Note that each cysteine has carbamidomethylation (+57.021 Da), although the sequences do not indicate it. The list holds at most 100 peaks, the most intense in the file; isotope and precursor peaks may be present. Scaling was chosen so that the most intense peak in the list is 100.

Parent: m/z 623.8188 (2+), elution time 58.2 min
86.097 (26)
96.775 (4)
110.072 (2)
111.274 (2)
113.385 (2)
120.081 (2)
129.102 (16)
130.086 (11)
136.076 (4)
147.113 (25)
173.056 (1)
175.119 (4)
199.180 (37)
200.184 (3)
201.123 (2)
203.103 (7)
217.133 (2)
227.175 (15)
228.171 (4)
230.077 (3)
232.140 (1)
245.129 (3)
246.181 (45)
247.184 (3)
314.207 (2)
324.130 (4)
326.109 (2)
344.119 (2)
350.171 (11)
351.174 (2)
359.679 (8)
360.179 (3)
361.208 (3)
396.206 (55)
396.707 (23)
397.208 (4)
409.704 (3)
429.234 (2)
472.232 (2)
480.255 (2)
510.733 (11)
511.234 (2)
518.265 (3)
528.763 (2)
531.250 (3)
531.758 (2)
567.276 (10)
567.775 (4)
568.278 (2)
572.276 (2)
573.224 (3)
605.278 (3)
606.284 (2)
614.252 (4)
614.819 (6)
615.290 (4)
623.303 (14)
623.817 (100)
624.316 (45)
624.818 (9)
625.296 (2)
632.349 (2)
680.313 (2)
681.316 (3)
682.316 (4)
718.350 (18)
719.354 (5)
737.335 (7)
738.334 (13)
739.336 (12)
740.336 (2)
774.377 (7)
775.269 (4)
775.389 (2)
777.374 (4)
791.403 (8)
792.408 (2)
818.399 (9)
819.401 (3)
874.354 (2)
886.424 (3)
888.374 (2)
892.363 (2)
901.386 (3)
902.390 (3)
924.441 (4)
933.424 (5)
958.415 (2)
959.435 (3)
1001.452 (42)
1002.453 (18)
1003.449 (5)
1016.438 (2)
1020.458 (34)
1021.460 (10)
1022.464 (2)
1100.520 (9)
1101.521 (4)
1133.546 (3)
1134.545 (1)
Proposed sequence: LLSDGERDDVK (0.99)
Modified residues: none
Molecular formula: C51H87N15O21
Cleavages seen: 7 of 10
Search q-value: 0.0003
Fragment ions: [(86.097, "imm(L/I)"), (129.102, "y(1)-H2O"), (130.086, "y(1)-NH3"), (147.113, "y(1)"), (173.056, "internal-DG"), (199.180, "a(2)"), (200.184, "a(2) M+1"), (201.123, "internal-LS"), (227.175, "b(2)"), (228.171, "y(2)-H2O"), (246.181, "y(2)"), (247.184, "y(2) M+1"), (314.207, "b(3)"), (361.208, "y(3)"), (409.704, "y(7)^2"), (429.234, "b(4)"), (510.733, "y(9)^2"), (511.234, "y(9)^2 M+1"), (567.276, "y(10)^2"), (567.775, "y(10)^2 M+1"), (568.278, "y(10)^2 M+2"), (623.817, "prec^2"), (624.316, "prec^2 M+1"), (624.818, "prec^2 M+2"), (818.399, "y(7)"), (819.401, "y(7) M+1"), (886.424, "b(8)"), (933.424, "y(8)"), (1001.452, "b(9)"), (1002.453, "b(9) M+1"), (1003.449, "b(9) M+2"), (1020.458, "y(9)"), (1021.460, "y(9) M+1"), (1022.464, "y(9) M+2"), (1100.520, "b(10)"), (1101.521, "b(10) M+1"), (1133.546, "y(10)"), (1134.545, "y(10) M+1")]

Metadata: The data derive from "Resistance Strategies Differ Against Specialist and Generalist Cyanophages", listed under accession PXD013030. Experimental condition: organism: Synechococcus; treatment: cyanophage infection. Peptides were generated by digestion with trypsin. How were the spectra acquired? On Q Exactive, using HCD.